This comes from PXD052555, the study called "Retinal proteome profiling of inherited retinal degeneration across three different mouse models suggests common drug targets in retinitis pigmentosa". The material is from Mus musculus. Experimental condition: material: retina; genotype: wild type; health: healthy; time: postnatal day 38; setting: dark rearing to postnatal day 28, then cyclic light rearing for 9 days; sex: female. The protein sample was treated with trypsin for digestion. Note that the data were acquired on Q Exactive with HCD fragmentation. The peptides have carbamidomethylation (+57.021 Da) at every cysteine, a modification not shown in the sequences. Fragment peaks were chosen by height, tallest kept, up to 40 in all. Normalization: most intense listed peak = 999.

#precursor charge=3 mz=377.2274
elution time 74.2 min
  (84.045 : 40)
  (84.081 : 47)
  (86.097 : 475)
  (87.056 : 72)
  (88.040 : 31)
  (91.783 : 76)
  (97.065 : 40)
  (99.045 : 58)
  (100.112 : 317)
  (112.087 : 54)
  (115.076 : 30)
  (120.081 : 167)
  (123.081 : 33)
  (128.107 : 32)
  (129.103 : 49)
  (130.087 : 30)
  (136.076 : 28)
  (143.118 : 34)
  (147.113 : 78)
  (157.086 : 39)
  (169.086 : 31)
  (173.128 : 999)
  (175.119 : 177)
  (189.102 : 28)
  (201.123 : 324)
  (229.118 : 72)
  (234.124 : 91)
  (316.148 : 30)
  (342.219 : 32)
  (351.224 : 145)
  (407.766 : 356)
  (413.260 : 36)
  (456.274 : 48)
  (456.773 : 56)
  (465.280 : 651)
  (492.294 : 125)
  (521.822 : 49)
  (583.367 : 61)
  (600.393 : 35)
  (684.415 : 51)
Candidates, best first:
- SLDLTGIVRR - confident, 99%
Modifications: none
Elemental formula: C48H88N16O15
Calculated mass: 1128.6615 Da
Matched intensity: 71%
Source protein: Guanylyl cyclase-activating protein 1 (Guca1a, P43081)
Residues: 173-182
Measured neutral mass: 1128.660 Da
Annotated peaks: 86.097 is immonium L/I, 88.040 is immonium D, 112.087 is immonium R-NH3, 173.128 is a2+, 175.119 is y1+, 201.123 is b2+, 229.118 is int(LD), 316.148 is b3+, 342.219 is y6-H2O++, 351.224 is y6++, 407.766 is y7++, 413.260 is y3-NH3+, 456.274 is y8-H2O++, 465.280 is y8++, 521.822 is y9++, 583.367 is y5-NH3+, 600.393 is y5+, 684.415 is y6-NH3+